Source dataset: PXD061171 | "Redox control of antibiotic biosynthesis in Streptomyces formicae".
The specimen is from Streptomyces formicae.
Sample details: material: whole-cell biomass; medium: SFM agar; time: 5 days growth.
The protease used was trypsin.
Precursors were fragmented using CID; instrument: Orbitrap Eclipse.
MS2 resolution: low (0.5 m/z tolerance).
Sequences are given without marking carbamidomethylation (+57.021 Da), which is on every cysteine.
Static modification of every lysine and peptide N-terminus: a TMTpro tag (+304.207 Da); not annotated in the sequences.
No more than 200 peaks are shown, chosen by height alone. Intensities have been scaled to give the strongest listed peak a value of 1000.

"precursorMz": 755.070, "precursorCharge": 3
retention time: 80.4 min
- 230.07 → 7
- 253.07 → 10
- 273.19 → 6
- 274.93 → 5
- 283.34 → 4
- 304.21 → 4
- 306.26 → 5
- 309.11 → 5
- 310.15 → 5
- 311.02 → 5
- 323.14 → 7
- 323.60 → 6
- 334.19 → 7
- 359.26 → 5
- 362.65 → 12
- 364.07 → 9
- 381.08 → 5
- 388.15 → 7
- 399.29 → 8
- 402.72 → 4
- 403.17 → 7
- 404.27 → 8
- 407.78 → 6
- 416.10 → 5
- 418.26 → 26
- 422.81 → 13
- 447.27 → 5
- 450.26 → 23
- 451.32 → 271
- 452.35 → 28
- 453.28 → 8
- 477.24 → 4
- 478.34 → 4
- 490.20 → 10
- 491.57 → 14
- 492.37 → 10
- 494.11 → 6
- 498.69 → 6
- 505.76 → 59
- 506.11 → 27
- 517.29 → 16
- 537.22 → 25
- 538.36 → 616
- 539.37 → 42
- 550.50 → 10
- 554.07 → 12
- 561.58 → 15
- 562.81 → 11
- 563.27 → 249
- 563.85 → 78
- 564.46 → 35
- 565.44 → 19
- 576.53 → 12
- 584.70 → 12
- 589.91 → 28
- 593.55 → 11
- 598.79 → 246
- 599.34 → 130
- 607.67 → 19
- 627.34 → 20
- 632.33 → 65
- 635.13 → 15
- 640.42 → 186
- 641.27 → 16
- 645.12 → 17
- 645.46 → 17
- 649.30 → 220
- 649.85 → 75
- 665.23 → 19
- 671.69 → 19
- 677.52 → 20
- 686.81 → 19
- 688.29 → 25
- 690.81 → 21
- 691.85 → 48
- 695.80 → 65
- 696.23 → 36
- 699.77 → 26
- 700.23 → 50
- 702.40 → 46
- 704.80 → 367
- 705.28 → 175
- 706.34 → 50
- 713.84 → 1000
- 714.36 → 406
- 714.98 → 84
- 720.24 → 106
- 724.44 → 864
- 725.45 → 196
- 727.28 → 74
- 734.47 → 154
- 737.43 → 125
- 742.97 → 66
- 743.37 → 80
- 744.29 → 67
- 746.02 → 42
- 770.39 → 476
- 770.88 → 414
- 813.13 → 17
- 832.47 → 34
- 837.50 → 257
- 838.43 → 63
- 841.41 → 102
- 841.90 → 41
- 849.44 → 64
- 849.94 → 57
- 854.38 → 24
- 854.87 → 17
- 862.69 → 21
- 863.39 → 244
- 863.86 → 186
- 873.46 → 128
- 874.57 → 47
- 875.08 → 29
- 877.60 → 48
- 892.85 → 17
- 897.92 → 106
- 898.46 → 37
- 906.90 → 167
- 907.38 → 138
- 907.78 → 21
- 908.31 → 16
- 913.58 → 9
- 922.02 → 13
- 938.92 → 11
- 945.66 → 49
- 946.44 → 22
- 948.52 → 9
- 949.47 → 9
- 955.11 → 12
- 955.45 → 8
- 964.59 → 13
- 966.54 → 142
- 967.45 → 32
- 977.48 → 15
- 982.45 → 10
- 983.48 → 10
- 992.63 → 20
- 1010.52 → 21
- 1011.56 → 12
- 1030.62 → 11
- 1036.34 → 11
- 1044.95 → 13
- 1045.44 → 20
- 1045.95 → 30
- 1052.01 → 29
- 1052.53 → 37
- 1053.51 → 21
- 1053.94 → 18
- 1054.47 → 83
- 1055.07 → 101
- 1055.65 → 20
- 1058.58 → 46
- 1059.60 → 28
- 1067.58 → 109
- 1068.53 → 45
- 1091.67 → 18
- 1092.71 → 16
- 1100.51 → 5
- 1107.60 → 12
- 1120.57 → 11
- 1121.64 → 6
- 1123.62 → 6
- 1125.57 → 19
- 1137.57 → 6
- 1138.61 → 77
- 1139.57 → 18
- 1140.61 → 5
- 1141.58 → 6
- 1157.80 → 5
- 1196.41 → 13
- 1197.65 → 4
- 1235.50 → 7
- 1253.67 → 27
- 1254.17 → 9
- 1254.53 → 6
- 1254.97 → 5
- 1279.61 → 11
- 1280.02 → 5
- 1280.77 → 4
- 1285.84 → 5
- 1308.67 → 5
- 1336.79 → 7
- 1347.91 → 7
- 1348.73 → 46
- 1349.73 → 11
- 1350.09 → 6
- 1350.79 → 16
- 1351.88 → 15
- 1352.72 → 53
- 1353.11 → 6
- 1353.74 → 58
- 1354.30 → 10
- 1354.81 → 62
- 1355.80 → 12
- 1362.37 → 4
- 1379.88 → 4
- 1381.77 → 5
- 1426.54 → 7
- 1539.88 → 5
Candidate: PGWVEHDATEIWSK [99%]
Modifications: only the fixed ones
Calculated monoisotopic mass: 2262.1930 Da
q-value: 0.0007
Protein match: Glycerol kinase (glpK, A0A291Q3S2)
Observed mass: 2262.188 Da
Residues the ladder does not order: P1-E5
Matched peaks:
y1 451.32
y2 538.36
y3 724.44
y4 837.50
y5 966.54
y6 1067.58
y7 1138.61
y8 1253.67
y9^2+ 695.80
b5 873.46
b6 1010.52
b6^2+ 505.76
b7^2+ 563.27
b8^2+ 598.79
b9^2+ 649.30
b10^2+ 713.84
b11^2+ 770.39
b12^2+ 863.39
b13^2+ 906.90
b9-H2O^2+ 640.42
b10-H2O^2+ 704.80
b13-H2O^2+ 897.92
y1 13C 452.35
y2 13C 539.37
y3 13C 725.45
y4 13C 838.43
b5 13C 874.57
y5 13C 967.45
b6 13C 1011.56
y6 13C 1068.53
y7 13C 1139.57